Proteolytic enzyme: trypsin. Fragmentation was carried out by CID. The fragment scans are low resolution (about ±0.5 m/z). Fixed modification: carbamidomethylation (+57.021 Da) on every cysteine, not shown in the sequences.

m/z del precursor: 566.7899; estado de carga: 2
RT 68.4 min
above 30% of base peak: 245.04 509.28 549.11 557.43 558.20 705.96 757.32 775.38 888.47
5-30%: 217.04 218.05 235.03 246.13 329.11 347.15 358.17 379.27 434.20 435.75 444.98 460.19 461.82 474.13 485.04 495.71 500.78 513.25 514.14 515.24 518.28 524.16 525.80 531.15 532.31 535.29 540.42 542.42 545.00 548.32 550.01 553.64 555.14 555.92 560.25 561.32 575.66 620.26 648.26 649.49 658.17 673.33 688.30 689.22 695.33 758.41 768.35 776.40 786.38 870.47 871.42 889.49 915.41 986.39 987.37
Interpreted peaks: 347.15 -> y3 +EAK; 460.19 -> y4 +L; 688.30 -> y6 +DL; 775.38 -> y7 +S; 888.47 -> y8 +L; 509.28 -> y9^2 +E; 245.04 -> b2 +DE; 358.17 -> b3 +L; 560.25 -> b5 +SD; 673.33 -> b6 +L; 786.38 -> b7 +L; 915.41 -> b8 +E; 986.39 -> b9 +A; 329.11 -> y3-18; 870.47 -> y8-18; 768.35 -> b7-18; 217.04 -> a2; 557.43 -> prec-18^2; 689.22 -> y6 13C; 776.40 -> y7 13C; 889.49 -> y8 13C; 987.37 -> b9 13C
Candidate: DELSDLLEAK (confident, 99%)
Monoisotopic mass: 1131.5659 Da
Error: -0.6 ppm
Backbone bonds with an ion: 9 of 9
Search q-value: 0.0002